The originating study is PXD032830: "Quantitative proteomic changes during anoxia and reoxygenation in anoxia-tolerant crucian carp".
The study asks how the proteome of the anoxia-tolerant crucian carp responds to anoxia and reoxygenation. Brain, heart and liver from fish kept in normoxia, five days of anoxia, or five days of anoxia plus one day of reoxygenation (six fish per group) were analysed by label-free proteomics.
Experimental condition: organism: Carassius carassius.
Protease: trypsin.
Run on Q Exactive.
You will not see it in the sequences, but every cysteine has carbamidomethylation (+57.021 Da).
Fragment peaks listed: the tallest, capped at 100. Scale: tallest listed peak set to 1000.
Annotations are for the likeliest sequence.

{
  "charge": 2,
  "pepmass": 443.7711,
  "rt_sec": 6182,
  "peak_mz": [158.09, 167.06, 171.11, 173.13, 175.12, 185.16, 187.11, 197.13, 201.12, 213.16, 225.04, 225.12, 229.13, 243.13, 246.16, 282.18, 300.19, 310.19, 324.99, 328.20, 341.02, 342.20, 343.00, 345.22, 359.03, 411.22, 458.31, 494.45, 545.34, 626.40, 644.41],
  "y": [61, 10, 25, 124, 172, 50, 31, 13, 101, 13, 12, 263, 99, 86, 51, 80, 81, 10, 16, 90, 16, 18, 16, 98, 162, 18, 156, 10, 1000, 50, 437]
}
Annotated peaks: y1 +R 175.12 | y2 +A 246.16 | y3 +V 345.22 | y4 +I 458.31 | y5 +S 545.34 | y6 +V 644.41 | b2 +(+42.01)-SI 243.13 | b3 +V 342.20 | y1-NH3 158.09 | y2-NH3 229.13 | y3-NH3 328.20 | y6-H2O 626.40 | b2-H2O 225.12 | b4-H2O 411.22 | internal VA 171.11 | internal SI-CO 173.13 | internal IV-CO 185.16 | internal VS 187.11 | internal SI 201.12 | internal IV 213.16 | internal IVS-H2O 282.18 | internal IVS 300.19
Proposed peptide: (+42.01)-SIVSIVAR
Estimated probability: 99%
Lower-ranked matches: none
Molecular formula: C39H71N11O12; Monoisotopic mass: 885.5284 Da; Precursor mass error: -0.8 ppm; Share of listed intensity explained: 92%; Bonds covered: 6 of 7